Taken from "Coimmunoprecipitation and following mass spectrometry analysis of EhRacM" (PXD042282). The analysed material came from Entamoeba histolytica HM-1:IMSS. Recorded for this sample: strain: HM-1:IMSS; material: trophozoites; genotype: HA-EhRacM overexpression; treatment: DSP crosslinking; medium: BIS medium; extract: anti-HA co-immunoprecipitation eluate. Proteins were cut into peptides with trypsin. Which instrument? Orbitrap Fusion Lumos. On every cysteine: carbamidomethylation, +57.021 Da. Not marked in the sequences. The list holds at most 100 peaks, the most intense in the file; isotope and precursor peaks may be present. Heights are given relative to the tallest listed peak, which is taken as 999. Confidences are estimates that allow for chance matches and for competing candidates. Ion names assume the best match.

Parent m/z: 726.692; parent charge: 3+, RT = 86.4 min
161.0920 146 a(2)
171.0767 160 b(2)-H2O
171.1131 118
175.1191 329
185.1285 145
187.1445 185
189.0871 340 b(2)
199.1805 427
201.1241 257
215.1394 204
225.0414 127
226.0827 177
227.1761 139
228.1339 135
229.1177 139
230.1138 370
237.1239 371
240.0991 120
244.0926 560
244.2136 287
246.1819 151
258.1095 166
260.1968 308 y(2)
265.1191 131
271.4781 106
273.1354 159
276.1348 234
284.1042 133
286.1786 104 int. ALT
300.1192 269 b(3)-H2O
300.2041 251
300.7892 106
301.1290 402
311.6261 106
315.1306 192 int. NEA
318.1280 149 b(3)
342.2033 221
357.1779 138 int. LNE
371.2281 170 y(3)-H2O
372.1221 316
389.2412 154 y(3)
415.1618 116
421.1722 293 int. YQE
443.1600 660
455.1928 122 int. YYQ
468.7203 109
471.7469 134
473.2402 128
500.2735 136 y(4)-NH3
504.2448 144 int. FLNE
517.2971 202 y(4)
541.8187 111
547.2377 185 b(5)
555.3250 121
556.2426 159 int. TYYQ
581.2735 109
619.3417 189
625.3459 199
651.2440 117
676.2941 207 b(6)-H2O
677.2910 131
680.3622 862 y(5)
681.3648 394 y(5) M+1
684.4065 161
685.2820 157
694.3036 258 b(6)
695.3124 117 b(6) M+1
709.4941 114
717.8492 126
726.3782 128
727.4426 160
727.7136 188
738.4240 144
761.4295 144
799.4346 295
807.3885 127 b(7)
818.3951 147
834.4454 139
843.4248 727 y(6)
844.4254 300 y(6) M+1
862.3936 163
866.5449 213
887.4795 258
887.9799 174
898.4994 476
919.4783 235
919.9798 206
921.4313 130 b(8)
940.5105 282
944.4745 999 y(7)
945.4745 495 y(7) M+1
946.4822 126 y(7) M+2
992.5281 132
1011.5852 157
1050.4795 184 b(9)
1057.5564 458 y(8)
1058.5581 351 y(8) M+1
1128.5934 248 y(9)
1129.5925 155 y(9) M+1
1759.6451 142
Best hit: TSETQFLNEALTYYQEIK (confidence 99%)
PTMs: none
Explained intensity: 42%
Protein: Protein SCAI (EHI_186790, C4LVP6)
Species: Entamoeba histolytica
Precursor neutral mass: 2177.054 Da
Order taken from the database: T1-S2, T4-Q5, I17-K18